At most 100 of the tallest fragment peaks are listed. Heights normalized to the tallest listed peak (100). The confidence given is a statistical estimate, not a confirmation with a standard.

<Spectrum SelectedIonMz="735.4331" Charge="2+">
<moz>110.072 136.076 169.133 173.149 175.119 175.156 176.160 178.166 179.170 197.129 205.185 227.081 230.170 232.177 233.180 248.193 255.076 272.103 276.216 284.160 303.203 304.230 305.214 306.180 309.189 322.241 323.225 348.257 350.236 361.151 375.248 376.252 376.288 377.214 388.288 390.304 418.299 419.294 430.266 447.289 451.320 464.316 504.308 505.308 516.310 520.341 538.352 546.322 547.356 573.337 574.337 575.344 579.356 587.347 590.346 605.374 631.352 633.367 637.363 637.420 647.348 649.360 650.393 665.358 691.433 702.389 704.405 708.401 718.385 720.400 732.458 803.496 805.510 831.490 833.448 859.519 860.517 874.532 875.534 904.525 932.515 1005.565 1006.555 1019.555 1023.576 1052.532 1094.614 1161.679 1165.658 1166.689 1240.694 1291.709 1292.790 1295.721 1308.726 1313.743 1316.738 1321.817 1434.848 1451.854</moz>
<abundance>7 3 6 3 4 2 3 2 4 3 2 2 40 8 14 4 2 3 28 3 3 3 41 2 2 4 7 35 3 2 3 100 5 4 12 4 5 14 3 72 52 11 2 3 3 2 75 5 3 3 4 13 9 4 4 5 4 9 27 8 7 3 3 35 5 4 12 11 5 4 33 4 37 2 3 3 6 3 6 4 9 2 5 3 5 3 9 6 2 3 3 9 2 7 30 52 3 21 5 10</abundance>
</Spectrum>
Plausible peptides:
- (+304.21)-AAW(+31.99)APVSK(+304.21) - fairly confident, 90%
Calculated monoisotopic mass: 1468.8535 Da
Mass error: -1.3 ppm
Share of listed intensity explained: 52%
Bond coverage: 6 of 7
Source protein: Hemoglobin subunit alpha-A-like (LOC103065867, A0A9F2MWP2)
Position in protein: 13-20
Measured neutral mass: 1468.852 Da
Residues the ladder does not order: A4-P5
Fragment matches: 376.252 (b1) | 538.352 (y2) | 447.289 (b2) | 451.320 (y1) | 305.214 (tag ion) | 805.510 (y5) | 665.358 (b3) | 348.257 (a1) | 637.363 (a3) | 419.294 (a2) | 932.515 (b6) | 1094.614 (y7) | 637.420 (y3) | 647.348 (b3-H2O) | 169.133 (int PV-CO) | 1006.555 (y6-NH3) | 1023.576 (y6) | 718.385 (b4-H2O) | 904.525 (a6) | 197.129 (int PV) | 833.448 (b5) | 284.160 (int PVS) | 1019.555 (b7) | 361.151 (int AW(+31.99)A) | 1005.565 (y6-H2O) | 520.341 (y2-H2O)

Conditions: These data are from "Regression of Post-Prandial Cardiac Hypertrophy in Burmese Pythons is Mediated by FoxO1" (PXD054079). Sample organism: Python bivittatus. Sample details: material: heart ventricle tissue; mixed: pooled feeding timepoints (TMT multiplex). Proteins were subjected to digestion with trypsin. These spectra were measured on Q Exactive HF-X. Multiply charged fragments may be listed at their singly charged m/z, since the data were charge-deconvoluted.